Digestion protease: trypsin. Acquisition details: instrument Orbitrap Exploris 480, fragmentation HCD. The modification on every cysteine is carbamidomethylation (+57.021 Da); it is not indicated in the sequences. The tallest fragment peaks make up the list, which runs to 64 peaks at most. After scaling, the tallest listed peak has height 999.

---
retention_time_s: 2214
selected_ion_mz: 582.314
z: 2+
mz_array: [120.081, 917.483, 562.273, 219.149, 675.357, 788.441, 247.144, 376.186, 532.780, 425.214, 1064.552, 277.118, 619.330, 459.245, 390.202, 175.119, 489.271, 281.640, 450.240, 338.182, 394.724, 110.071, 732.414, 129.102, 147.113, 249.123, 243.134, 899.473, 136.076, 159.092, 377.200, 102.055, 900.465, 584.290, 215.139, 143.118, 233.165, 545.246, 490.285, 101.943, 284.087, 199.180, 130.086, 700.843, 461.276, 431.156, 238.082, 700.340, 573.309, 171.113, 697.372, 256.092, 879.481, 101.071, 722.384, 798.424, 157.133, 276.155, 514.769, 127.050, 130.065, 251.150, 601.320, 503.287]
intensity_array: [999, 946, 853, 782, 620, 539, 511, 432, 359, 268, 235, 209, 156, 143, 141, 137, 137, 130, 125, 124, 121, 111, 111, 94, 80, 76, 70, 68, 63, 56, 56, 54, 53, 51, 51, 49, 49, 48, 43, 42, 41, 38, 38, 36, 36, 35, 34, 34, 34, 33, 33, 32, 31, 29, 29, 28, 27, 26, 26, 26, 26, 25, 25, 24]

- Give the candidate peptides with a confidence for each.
  VFELIHSYR (confidence 99%)

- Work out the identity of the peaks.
  F immonium 120.081; y7 917.483; y4 562.273; a2 219.149; y5 675.357; y6 788.441; b2 247.144; b3 376.186; y8^2 532.780; y3 425.214; y8 1064.552; int. FE 277.118; y7^2 459.245; int. FEL 390.202; y1 175.119; b4 489.271; y4^2 281.640; y7-H2O^2 450.240; y2 338.182; y6^2 394.724; H immonium 110.071; int. FE-CO 249.123; int. EL 243.134; y7-H2O 899.473; Y immonium 136.076; E immonium 102.055; y7-NH3 900.465; int. EL-CO 215.139; y4-NH3 545.246; a4 461.276; parent-H2O^2 573.309; int. IH 251.150; int. FELI 503.287

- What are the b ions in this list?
  b2, b3 and b4.

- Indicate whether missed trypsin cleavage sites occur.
  Missed sites: 0.

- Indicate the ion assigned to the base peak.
  Ion: F immonium. m/z: 120.081. Corresponds to the immonium ion of phenylalanine.

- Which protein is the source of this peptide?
  Multifunctional 2-oxoglutarate metabolism enzyme (kgd, A0AA37FC62, Streptomyces albidoflavus), residues 414 to 422.